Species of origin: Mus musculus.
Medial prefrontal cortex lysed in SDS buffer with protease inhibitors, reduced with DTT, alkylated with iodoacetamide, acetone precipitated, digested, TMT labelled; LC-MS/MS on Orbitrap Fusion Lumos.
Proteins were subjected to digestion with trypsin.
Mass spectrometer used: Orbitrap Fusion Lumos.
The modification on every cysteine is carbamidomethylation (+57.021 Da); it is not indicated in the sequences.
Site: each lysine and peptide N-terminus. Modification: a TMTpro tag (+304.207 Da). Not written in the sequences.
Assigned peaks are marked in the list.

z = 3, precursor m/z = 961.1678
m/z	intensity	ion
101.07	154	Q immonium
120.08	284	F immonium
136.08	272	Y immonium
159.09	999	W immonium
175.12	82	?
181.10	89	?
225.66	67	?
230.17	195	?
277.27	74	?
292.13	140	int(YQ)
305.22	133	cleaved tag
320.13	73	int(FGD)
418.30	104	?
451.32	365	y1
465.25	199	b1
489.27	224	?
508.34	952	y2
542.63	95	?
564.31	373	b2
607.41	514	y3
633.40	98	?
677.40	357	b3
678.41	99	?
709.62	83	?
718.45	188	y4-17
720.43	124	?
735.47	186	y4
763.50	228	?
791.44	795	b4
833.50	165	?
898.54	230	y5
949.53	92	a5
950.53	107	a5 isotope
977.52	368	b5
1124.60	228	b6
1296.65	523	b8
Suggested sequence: CVLNWFGDWSTEALYQVGK (99%)
Molecular formula: C121[13C]14H199N27[15N]4O36S | Calculated monoisotopic mass: 2880.4766 Da | Share of listed intensity explained: 81% | Bonds covered: 12 of 18 | Protein: Cytoplasmic dynein 1 heavy chain 1 (Dync1h1, Q9JHU4) | Location: 3087-3105 | Taxon: Mus musculus | Observed mass: 2880.482 Da | Order not fixed by the main ion series: G7-D8, W9-L14